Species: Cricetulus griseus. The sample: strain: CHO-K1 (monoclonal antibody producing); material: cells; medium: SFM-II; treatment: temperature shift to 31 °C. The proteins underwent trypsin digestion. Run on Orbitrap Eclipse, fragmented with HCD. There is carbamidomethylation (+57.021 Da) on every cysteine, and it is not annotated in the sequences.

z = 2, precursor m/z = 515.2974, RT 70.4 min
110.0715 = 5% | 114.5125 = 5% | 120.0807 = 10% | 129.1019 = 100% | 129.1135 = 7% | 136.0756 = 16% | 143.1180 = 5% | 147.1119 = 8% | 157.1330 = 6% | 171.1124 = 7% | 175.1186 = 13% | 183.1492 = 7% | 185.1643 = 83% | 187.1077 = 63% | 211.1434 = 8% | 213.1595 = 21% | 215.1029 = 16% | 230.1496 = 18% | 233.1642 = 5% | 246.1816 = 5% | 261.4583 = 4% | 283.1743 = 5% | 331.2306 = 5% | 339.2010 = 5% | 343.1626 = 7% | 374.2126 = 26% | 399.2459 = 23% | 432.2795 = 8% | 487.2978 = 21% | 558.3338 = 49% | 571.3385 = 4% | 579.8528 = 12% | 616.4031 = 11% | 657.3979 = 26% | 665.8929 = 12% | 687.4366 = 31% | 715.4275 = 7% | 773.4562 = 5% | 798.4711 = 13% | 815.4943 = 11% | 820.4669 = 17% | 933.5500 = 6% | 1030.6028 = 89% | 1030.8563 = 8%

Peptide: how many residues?
Its length is 10 residues.

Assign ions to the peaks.
147.1119 y1 +K, 331.2306 y3 +LA, 432.2795 y4 +T, 616.4031 y6 +AL, 687.4366 y7 +A, 815.4943 y8 +Q, 215.1029 b2 +DV, 343.1626 b3 +Q, 129.1019 y1-H2O, 798.4711 y8-NH3, 399.2459 y8-H2O++, 187.1077 a2

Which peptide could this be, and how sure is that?
DVQAALTLAK
Confidence: confident

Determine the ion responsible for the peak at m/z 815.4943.
m/z: 815.4943 | Ion: y8 | Description: the last 8 residues (QAALTLAK), charge 1+

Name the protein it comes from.
3-hydroxyacyl-CoA dehydrogenase type-2 (H671_xg20529, A0A061HXL9), residues 82 to 91; the same sequence is also encoded elsewhere (other genes: 1).

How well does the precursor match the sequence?
A theoretical m/z of 515.3006 puts the error at -6.2 ppm.